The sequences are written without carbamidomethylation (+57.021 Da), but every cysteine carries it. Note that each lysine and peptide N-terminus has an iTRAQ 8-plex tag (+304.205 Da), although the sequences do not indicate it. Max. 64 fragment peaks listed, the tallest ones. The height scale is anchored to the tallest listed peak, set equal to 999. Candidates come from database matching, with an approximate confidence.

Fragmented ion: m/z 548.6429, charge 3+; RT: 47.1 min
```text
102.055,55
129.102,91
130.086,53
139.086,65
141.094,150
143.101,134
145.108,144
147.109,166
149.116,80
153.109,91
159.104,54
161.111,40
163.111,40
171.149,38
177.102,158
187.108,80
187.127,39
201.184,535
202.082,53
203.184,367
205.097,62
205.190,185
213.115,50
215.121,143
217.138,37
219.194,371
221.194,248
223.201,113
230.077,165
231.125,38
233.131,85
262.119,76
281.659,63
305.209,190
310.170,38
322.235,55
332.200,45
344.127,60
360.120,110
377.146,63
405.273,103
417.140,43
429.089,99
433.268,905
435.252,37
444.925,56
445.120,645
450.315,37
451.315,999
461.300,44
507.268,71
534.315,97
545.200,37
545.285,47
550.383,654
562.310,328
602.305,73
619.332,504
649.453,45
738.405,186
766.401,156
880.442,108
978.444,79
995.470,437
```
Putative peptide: QEGFNDVVK (99%)
Modified residues: only the fixed ones | Chemical formula: C59[13C]14H118N18[15N]2O22 | Calculated mass: 1642.9140 Da | Precursor mass error: -4.3 ppm | Matched intensity: 53% | Cleavages seen: 8 of 8 | Residues the ladder does not order: none
Fragment ions:
```text
102.055,55 <immonium E>
129.102,91 <?>
130.086,53 <?>
139.086,65 <?>
141.094,150 <?>
143.101,134 <?>
145.108,144 <?>
147.109,166 <?>
149.116,80 <?>
153.109,91 <?>
159.104,54 <?>
161.111,40 <?>
163.111,40 <?>
171.149,38 <?>
177.102,158 <internal GF-28>
187.108,80 <?>
187.127,39 <?>
201.184,535 <?>
202.082,53 <internal ND-28>
203.184,367 <?>
205.097,62 <internal GF>
205.190,185 <?>
213.115,50 <?>
215.121,143 <?>
217.138,37 <?>
219.194,371 <?>
221.194,248 <?>
223.201,113 <?>
230.077,165 <internal ND>
231.125,38 <?>
233.131,85 <?>
262.119,76 <internal FN>
281.659,63 <?>
305.209,190 <tag ion>
310.170,38 <?>
322.235,55 <?>
332.200,45 <?>
344.127,60 <?>
360.120,110 <?>
377.146,63 <internal FND>
405.273,103 <a1>
417.140,43 <?>
429.089,99 <?>
433.268,905 <b1>
435.252,37 <?>
444.925,56 <?>
445.120,645 <?>
450.315,37 <?>
451.315,999 <y1>
461.300,44 <?>
507.268,71 <?>
534.315,97 <a2>
545.200,37 <?>
545.285,47 <b2-17>
550.383,654 <y2>
562.310,328 <b2>
602.305,73 <b3-17>
619.332,504 <b3>
649.453,45 <y3>
738.405,186 <a4>
766.401,156 <b4>
880.442,108 <b5>
978.444,79 <b6-17>
995.470,437 <b6>
```

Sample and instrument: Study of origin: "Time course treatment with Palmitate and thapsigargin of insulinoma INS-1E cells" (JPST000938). The origin of the sample is Rattus rattus. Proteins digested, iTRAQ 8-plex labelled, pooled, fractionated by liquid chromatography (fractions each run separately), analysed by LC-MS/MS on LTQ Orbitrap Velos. Sample conditions: material: INS-1E insulinoma cells; strain: INS-1E. Protease for the digest: trypsin. The instrument in this experiment was LTQ Orbitrap Velos; ions were fragmented by HCD.